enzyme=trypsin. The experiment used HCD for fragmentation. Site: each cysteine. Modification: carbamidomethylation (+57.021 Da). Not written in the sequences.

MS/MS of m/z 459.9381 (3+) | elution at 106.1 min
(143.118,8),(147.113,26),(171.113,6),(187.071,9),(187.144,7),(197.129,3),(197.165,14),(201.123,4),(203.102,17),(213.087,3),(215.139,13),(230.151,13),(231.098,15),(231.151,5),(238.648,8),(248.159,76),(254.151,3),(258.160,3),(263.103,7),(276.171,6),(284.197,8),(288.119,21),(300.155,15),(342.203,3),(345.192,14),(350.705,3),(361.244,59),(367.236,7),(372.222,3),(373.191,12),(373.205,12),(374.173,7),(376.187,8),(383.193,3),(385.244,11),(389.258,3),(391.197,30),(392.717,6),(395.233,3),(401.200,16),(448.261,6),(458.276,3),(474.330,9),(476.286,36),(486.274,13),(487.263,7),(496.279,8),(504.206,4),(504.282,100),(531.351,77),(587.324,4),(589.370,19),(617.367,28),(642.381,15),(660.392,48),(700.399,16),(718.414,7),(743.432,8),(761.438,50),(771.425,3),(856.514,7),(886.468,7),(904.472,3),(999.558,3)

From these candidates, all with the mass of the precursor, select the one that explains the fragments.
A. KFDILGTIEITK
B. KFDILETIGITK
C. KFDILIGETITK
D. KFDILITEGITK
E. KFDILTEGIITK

Option E, KFDILTEGIITK. Matches (b and y ions) = 8 for A, 9 for B, 8 for C, 8 for D and 13 for E.

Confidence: very strong
Peak annotations:
* 143.118 = internal GI-CO
* 147.113 = y1
* 171.113 = internal GI
* 187.071 = internal EG
* 187.144 = internal LT-CO
* 197.129 = internal LT-H2O
* 203.102 = internal TE-CO
* 213.087 = internal TE-H2O
* 215.139 = internal LT
* 230.151 = y2-H2O
* 231.098 = internal TE
* 248.159 = y2
* 258.160 = b2-H2O
* 263.103 = internal FD
* 276.171 = b2
* 284.197 = internal GII
* 288.119 = internal TEG
* 300.155 = internal EGI
* 342.203 = internal DIL
* 350.705 = b6-H2O^2
* 361.244 = y3
* 372.222 = y7-H2O^2
* 373.191 = b3-H2O
* 374.173 = b3-NH3
* 376.187 = internal FDI
* 385.244 = internal GIIT
* 391.197 = b3
* 401.200 = internal LTEG
* 474.330 = y4
* 476.286 = a4
* 486.274 = b4-H2O
* 504.282 = b4
* 531.351 = y5
* 589.370 = a5
* 617.367 = b5
* 642.381 = y6-H2O
* 660.392 = y6
* 700.399 = b6-H2O
* 718.414 = b6
* 743.432 = y7-H2O
* 761.438 = y7
* 856.514 = y8-H2O
* 886.468 = b8-H2O
* 904.472 = b8
* 999.558 = b9-H2O